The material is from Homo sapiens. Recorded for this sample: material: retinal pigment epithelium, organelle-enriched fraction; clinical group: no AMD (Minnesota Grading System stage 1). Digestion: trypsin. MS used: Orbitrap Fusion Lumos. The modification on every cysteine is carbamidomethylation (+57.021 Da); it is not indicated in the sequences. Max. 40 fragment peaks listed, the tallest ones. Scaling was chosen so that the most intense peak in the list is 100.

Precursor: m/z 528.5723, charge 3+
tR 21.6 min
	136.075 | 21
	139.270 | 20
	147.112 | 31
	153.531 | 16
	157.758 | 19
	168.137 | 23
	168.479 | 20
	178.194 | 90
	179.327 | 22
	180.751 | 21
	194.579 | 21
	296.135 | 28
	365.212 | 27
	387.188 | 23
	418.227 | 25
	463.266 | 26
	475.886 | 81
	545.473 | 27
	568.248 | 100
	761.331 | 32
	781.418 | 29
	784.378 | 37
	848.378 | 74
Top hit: SAHGTNPASAHM(+15.99)AGMK
P(correct): 55%
Competing matches: SAHGTNPASAHMAGM(+15.99)K (confidence 35%)
The peaks do not settle the modification site.
Observed mass: 1582.695 Da
Assignments (best match): y1 = 147.112 | b3 = 296.135 | y14+++ = 475.886 | b6 = 568.248 | y7 = 761.331 | y8-CH4SO = 784.378 | y8 = 848.378